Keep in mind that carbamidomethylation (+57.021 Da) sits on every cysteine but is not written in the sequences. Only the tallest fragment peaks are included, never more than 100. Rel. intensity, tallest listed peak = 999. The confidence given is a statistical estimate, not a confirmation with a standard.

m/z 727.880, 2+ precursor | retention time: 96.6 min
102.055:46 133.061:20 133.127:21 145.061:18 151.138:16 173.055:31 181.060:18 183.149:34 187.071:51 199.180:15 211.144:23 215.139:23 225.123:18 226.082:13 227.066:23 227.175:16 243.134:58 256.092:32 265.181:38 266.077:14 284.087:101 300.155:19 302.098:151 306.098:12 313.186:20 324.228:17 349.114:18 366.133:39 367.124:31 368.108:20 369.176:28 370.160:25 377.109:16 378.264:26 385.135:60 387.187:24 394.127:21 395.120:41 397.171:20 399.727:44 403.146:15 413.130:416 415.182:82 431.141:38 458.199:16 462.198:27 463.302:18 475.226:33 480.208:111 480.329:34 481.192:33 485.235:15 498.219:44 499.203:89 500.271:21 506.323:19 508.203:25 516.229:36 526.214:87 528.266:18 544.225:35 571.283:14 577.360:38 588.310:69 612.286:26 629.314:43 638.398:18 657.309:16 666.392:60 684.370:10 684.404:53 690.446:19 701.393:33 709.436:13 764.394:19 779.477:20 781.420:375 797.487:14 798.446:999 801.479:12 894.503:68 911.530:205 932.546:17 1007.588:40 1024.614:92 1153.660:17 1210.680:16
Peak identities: 133.061 y1 +N | 475.226 y4 +RGE | 588.310 y5 +L | 701.393 y6 +I | 798.446 y7 +P | 399.727 y7²⁺ | 911.530 y8 +L | 1024.614 y9 +L | 1153.660 y10 +E | 1210.680 y11 +G | 302.098 b3 +EN[Deamidated]G | 431.141 b4 +E | 544.225 b5 +L | 657.309 b6 +L | 458.199 y4-NH3 | 571.283 y5-NH3 | 684.370 y6-NH3 | 781.420 y7-NH3 | 894.503 y8-NH3 | 1007.588 y9-NH3 | 227.066 b2-H2O | 284.087 b3-H2O | 413.130 b4-H2O | 526.214 b5-H2O | 102.055 a1 | 403.146 a4 | 516.229 a5 | 629.314 a6 | 145.061 N[Deamidated]G-CO internal | 173.055 N[Deamidated]G internal | 183.149 LP-CO internal | 187.071 GE internal | 199.180 LL-CO internal | 211.144 LP internal | 215.139 EL-CO internal | 225.123 EL-H2O internal | 227.175 LL internal | 243.134 EL internal | 300.155 GEL internal | 324.228 LLP internal | 415.182 N[Deamidated]GEL internal | 480.329 PILR internal | 666.392 PILRGE internal
Possible peptides:
1) EN[Deamidated]GELLPILRGEN: 0.99
Formula: C62H103N17O23
Share of listed intensity explained: 74%
Cleavages seen: 9 of 12
Protein: Glutaredoxin-3 (GLRX3, O76003)
Species: Homo sapiens
Observed mass: 1453.745 Da

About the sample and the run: The material is from Homo sapiens. Ions fragmented via HCD.